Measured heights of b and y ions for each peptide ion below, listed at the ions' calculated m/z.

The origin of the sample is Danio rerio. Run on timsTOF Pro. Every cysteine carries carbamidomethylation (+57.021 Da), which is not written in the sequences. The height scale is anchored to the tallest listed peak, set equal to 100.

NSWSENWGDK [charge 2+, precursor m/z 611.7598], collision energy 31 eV
262.1397;37.2 "y2"
319.1612;41.5 "y3"
388.1615;100.0 "b3"
475.1936;50.0 "b4"
505.2405;22.3 "y4"
619.2834;62.7 "y5"
718.2791;55.3 "b6"
748.3260;48.9 "y6"
835.3581;20.2 "y7"
1021.4374;47.9 "y8"
1108.4694;10.6 "y9"

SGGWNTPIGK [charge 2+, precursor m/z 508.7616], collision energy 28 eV
147.1128;2.5 "y1"
204.1343;6.4 "y2"
317.2183;2.8 "y3"
388.1616;16.2 "b4"
414.2711;100.0 "y4"
502.2045;13.2 "b5"
515.3188;61.9 "y5"
603.2521;10.4 "b6"
629.3617;43.4 "y6"
700.3049;6.2 "b7"
813.3890;12.9 "b8"
815.4410;19.3 "y7"
870.4105;20.4 "b9"
872.4625;23.0 "y8"
929.4839;8.1 "y9"

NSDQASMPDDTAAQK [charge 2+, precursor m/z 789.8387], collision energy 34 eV
202.0822;19.9 "b2"
275.1714;10.0 "y2"
317.1092;3.4 "b3"
346.2085;22.6 "y3"
417.2456;6.9 "y4"
445.1678;33.3 "b4"
516.2049;56.0 "b5"
518.2933;13.8 "y5"
603.2369;18.4 "b6"
633.3203;14.9 "y6"
734.2774;19.9 "b7"
748.3472;8.8 "y7"
831.3301;10.0 "b8"
845.4000;100.0 "y8"
946.3571;10.0 "b9"
976.4404;16.1 "y9"
1063.4724;16.5 "y10"
1134.5095;7.3 "y11"
1233.4689;5.7 "b12"
1262.5681;3.4 "y12"
1304.5060;6.9 "b13"
1377.5951;3.4 "y13"

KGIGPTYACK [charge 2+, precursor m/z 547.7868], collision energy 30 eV
299.2078;37.1 "b3"
307.1435;82.5 "y2"
356.2292;21.7 "b4"
378.1806;76.3 "y3"
541.2439;80.4 "y4"
554.3297;60.8 "b6"
642.2916;77.3 "y5"
717.3930;91.7 "b7"
739.3444;92.8 "y6"
788.4301;100.0 "b8"
796.3658;88.7 "y7"
909.4499;25.8 "y8"
948.4608;44.3 "b9"
966.4713;64.9 "y9"